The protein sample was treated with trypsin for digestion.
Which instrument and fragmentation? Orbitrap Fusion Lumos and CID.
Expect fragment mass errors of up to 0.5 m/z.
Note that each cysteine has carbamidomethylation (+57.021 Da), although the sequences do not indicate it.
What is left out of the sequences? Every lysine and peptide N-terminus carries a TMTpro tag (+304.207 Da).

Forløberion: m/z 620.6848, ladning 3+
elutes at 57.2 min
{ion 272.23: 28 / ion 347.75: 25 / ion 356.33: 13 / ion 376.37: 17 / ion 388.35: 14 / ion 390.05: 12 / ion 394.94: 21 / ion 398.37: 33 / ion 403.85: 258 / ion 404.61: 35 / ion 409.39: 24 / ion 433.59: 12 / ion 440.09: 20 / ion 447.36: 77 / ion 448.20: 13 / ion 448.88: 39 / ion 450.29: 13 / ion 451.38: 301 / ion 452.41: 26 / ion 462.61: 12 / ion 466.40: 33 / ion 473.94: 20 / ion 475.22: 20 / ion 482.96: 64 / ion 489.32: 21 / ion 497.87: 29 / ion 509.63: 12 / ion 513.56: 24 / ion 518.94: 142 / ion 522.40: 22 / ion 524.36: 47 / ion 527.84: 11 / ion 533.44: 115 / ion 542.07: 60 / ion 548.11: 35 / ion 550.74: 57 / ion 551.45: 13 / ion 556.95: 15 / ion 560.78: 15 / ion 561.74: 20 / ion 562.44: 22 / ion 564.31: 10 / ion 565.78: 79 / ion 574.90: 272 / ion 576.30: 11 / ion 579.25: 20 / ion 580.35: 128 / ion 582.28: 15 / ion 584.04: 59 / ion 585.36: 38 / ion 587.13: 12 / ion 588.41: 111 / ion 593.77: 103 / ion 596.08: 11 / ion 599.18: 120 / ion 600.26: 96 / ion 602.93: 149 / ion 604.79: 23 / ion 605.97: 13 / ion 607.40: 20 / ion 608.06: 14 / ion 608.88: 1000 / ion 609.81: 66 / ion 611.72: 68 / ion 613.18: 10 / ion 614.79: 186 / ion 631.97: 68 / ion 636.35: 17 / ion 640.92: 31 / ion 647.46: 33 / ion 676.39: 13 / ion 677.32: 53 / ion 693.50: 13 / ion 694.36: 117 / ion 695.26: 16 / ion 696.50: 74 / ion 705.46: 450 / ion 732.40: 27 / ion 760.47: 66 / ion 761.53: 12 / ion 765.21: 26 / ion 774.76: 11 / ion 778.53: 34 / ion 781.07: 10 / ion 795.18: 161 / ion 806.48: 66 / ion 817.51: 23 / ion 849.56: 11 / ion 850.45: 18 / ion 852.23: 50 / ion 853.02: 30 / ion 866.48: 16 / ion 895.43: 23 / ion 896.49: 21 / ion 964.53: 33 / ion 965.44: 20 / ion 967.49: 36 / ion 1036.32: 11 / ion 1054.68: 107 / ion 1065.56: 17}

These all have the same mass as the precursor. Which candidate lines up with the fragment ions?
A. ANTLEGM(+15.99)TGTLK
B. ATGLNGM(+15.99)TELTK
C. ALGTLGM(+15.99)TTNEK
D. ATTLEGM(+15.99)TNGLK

ALGTLGM(+15.99)TTNEK (C). b and y ions matched in the spectrum: 4 for A, 9 for B, 18 for C and 4 for D.

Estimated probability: 99%
Interpreted peaks:
  451.38 y1
  452.41 y1 iso1
  489.32 b2
  522.40 y6(2+)
  533.44 b8(2+)
  550.74 y7(2+)
  574.90 b9-18(2+)
  580.35 y2
  614.79 precursor-18(3+)
  640.92 b10(2+)
  647.46 b4
  694.36 y3
  695.26 y3 iso1
  705.46 b11(2+)
  760.47 b5
  761.53 b5 iso1
  817.51 b6
  964.53 b7
  965.44 b7 iso1